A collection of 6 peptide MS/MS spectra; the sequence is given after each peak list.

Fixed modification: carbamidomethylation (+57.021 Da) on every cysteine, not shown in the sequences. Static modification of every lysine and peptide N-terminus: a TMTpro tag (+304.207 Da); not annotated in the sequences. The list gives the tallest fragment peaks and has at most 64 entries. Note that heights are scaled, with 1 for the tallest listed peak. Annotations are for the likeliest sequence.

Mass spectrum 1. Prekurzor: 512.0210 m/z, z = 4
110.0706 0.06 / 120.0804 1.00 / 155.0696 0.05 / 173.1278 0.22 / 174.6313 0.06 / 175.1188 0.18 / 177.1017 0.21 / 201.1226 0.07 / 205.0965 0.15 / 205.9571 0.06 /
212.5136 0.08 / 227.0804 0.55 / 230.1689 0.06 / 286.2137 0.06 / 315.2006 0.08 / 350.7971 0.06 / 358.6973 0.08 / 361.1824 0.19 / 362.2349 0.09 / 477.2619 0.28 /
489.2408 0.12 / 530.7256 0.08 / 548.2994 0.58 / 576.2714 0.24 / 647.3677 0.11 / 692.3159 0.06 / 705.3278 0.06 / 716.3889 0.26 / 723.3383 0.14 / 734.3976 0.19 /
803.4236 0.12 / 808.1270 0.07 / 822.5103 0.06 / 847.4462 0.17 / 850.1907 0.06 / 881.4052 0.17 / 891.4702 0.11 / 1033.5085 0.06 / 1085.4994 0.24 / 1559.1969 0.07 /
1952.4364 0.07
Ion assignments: 175.1188 [y1 +R]; 361.1824 [y3 +GE]; 489.2408 [y4 +Q]; 576.2714 [y5 +S]; 723.3383 [y6 +F]; 881.4052 [y8 +GT]; 1085.4994 [y10 +GF]; 362.2349 [b1 +G]; 477.2619 [b2 +D]; 548.2994 [b3 +A]; 647.3677 [b4 +V]; 734.3976 [b5 +S]; 705.3278 [y6-H2O]; 716.3889 [b5-H2O]; 173.1278 [internal SL-CO]; 177.1017 [internal GF-CO]; 201.1226 [internal SL]; 205.0965 [internal GF]; 120.0804 [Imm-F]
Sequence: GDAVSLIGFGTFSQGER
ID confidence: high, 99%
Not ruled out: none close
Matched intensity: 68%
Cleavages seen: 12 of 16
Precursor neutral mass: 2044.055 Da

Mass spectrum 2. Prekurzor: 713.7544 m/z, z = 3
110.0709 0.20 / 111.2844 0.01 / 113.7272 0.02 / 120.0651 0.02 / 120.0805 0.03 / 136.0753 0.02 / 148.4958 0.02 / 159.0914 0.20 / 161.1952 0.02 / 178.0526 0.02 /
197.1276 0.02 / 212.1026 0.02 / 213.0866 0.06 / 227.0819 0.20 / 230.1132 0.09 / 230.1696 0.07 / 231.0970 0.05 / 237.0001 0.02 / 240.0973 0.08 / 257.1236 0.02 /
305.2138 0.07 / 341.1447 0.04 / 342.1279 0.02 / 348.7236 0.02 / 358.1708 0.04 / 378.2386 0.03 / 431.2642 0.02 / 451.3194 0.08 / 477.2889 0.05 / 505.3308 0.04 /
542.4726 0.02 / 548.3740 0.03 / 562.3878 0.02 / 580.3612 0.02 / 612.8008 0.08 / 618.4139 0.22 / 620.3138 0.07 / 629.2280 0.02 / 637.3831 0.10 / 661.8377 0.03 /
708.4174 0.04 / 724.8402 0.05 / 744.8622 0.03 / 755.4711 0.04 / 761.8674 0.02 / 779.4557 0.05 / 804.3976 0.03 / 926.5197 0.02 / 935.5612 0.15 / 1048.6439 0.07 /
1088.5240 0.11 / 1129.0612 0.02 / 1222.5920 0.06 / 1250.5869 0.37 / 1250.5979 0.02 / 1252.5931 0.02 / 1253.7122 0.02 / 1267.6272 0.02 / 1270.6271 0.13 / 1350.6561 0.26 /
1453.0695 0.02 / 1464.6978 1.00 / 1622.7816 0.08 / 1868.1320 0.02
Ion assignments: 451.3194 [y1 +K]; 580.3612 [y2 +E]; 637.3831 [y3 +G]; 708.4174 [y4 +A]; 779.4557 [y5 +A]; 926.5197 [y6 +F]; 505.3308 [b2 +TV]; 618.4139 [b3 +L]; 755.4711 [b4 +H]; 378.2386 [b4^2+]; 477.2889 [b6^2+ +PT]; 935.5612 [b6-H2O]; 1048.6439 [b7-H2O]; 110.0709 [Imm-H]; 120.0805 [Imm-F]; 305.2138 [tag ion]
Sequence: TVLHPTIFFAAGEK
ID confidence: high, 99%
Not ruled out: none close
Matched intensity: 25%
Cleavages seen: 10 of 13
Precursor neutral mass: 2138.241 Da

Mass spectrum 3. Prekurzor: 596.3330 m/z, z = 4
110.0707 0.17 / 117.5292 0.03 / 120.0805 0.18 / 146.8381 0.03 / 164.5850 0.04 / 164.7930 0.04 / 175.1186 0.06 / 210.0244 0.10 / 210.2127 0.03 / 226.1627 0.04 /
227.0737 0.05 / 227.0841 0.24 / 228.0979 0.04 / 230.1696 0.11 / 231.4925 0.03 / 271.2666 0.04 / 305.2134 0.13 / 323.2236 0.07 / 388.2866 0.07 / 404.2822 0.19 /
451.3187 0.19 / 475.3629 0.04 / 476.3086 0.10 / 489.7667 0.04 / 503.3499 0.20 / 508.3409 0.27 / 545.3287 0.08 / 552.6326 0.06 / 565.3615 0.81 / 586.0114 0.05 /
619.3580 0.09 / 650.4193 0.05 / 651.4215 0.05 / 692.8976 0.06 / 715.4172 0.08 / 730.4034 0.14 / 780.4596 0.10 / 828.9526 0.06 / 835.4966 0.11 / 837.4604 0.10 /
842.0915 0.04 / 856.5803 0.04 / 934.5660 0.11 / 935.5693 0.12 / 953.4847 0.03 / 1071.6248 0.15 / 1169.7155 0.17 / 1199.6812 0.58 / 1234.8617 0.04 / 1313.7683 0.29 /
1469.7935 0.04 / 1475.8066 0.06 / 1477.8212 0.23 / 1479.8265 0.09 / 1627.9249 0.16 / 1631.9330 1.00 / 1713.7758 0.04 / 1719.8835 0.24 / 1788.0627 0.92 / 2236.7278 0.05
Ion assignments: 451.3187 [y1 +K]; 226.1627 [y1^2+]; 508.3409 [y2 +G]; 565.3615 [y3 +G]; 404.2822 [b1 +V]; 503.3499 [b2 +V]; 650.4193 [b3 +F]; 835.4966 [b5 +QG]; 934.5660 [b6 +V]; 1071.6248 [b7 +H]; 1199.6812 [b8 +Q]; 730.4034 [b10^2+ +LM(ox)]; 110.0707 [Imm-H]; 120.0805 [Imm-F]; 305.2134 [tag ion]; 935.5693 [b6 iso1]
Sequence: VVFQGVHQLM(ox)GSDVGGK
ID confidence: high, 99%
Not ruled out: none close
Matched intensity: 39%
Cleavages seen: 11 of 16
Precursor neutral mass: 2381.303 Da

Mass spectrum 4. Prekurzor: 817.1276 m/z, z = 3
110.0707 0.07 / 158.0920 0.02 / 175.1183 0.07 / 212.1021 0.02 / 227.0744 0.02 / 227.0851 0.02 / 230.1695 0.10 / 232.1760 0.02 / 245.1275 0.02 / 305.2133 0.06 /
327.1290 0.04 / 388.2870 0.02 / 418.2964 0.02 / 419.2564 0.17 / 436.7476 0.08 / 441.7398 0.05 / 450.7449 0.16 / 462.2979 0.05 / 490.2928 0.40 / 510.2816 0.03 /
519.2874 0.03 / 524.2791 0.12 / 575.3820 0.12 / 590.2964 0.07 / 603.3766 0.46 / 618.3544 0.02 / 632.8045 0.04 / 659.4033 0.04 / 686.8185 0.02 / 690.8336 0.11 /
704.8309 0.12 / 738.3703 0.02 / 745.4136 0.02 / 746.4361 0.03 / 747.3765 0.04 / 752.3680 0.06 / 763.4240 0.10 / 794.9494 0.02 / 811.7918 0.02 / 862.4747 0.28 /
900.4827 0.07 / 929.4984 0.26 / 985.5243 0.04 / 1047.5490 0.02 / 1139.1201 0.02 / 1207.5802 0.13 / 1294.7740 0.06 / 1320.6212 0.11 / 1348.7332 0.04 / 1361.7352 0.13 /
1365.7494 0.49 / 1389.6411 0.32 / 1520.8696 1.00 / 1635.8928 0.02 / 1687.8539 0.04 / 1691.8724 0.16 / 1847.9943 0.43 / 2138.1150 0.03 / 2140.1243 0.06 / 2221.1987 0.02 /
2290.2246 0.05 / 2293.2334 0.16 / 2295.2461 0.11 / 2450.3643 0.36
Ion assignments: 175.1183 [y1 +R]; 519.2874 [y5]; 618.3544 [y6 +V]; 862.4747 [y8 +PF]; 1294.7740 [y9 +K]; 1520.8696 [y11 +PE]; 1635.8928 [y12 +D]; 419.2564 [b1 +N]; 490.2928 [b2 +A]; 603.3766 [b3 +I]; 929.4984 [b6 +PND]; 158.0920 [y1-NH3]; 462.2979 [a2]; 575.3820 [a3]; 212.1021 [internal PN]; 245.1275 [internal PF]; 327.1290 [internal PND]; 659.4033 [internal PEK]; 985.5243 [internal PNDPEK]; 305.2133 [tag ion]
Sequence: NAIPNDPEKPFVTSGVR
ID confidence: high, 99%
Not ruled out: none close
Matched intensity: 44%
Cleavages seen: 10 of 16
Precursor neutral mass: 2448.361 Da

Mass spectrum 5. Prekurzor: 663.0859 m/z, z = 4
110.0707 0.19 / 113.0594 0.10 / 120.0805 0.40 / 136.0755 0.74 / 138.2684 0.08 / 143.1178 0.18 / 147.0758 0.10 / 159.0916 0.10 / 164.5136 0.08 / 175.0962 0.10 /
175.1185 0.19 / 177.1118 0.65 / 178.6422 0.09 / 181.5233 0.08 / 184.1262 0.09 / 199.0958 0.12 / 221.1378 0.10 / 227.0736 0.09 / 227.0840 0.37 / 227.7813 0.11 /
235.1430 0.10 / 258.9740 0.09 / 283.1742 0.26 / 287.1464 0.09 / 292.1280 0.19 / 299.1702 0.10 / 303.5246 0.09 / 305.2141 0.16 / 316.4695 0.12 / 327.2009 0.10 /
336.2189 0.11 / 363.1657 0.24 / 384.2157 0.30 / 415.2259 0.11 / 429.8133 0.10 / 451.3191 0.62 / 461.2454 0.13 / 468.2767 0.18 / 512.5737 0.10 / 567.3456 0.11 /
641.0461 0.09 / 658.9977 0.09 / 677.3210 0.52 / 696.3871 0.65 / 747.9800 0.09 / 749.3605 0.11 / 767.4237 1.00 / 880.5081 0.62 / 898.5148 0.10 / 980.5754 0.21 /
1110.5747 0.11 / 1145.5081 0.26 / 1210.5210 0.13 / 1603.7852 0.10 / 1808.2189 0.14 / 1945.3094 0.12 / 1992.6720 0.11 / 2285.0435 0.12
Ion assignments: 175.1185 [y1 +R]; 461.2454 [y4 +QSA]; 677.3210 [y6 +SE]; 468.2767 [b1 +Y]; 567.3456 [b2 +V]; 696.3871 [b3 +E]; 767.4237 [b4 +A]; 880.5081 [b5 +L]; 1145.5081 [y11-CH4SO]; 299.1702 [internal QAV]; 363.1657 [internal YQA]; 136.0755 [Imm-Y]; 305.2141 [tag ion]
Sequence: YVEALVYQAVAENM(ox)ASEQSAR
ID confidence: fairly high, 90%
Not ruled out: none close
Matched intensity: 41%
Cleavages seen: 8 of 20
Precursor neutral mass: 2648.314 Da

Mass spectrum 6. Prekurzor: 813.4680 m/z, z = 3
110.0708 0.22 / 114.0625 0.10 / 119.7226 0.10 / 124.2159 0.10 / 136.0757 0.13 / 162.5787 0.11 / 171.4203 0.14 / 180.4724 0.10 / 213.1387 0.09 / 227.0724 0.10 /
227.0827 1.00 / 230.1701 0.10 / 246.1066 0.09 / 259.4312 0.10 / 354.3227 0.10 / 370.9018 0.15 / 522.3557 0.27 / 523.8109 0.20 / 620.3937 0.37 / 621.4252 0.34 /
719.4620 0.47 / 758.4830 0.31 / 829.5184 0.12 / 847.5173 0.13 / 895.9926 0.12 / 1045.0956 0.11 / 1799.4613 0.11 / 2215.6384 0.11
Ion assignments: 522.3557 [y2 +KA]; 621.4252 [y3 +V]; 758.4830 [y4 +H]; 829.5184 [y5 +A]; 620.3937 [b3 +ITT]; 719.4620 [b4 +V]; 847.5173 [b5 +Q]; 110.0708 [Imm-H]; 136.0757 [Imm-Y]
Sequence: ITTVQQAIDYATAHVKA
ID confidence: fairly high, 90%
Not ruled out: none close
Matched intensity: 44%
Cleavages seen: 7 of 16
Precursor neutral mass: 2437.382 Da

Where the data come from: Cleaved with trypsin. Acquired on Orbitrap Exploris 480. Fragment peaks have been charge-reduced to 1+ wherever their charge could be determined.